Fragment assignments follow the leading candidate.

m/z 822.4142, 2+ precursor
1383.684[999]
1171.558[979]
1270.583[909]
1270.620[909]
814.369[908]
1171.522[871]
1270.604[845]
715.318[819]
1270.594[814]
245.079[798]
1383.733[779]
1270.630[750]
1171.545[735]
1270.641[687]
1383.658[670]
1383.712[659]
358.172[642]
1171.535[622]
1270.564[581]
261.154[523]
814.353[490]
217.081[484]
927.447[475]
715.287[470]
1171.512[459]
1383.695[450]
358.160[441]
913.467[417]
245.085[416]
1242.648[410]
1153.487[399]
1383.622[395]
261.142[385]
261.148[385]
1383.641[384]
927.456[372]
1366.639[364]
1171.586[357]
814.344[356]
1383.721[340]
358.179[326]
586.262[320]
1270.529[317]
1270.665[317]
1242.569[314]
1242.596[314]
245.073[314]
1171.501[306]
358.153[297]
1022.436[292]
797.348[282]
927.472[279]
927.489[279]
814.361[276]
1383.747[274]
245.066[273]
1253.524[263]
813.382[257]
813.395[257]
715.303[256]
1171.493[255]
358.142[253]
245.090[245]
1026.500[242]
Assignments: a2 at 217.081; b2 at 245.079; y2 at 261.142; int NNE at 358.142; b3 at 358.160; int NKD at 358.172; b10++ at 586.262; b7-NH3 at 797.348; p-H2O++ at 813.395; b7 at 814.361; b10-H2O at 1153.487; b10 at 1171.522; a11 at 1242.596; b11 at 1270.594; b12-NH3 at 1366.639; b12 at 1383.684
Best match: DEIVNNENKDVLIE [fairly high]
Modified residues: none | Monoisotopic mass: 1642.8050 Da | Explained intensity: 26% | Species: Homo sapiens | Observed mass: 1642.814 Da | Residues the ladder does not order: D1-E2, V4-E7, N8-D10, I13-E14

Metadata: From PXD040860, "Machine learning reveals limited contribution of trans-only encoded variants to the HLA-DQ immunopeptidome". The origin of the sample is Homo sapiens. Sample conditions: run type: fraction series; strain: IHW09063; material: HLA-homozygous B lymphoblastoid cells; medium: RPMI with 15% fetal bovine serum and sodium pyruvate; extract: HLA-DQ-bound peptides (SPVL3 antibody affinity eluate); fraction: RP-HPLC fraction 19. The peptides under study were measured in the absence of a protease digestion step. Instrument for these spectra: TripleTOF 5600.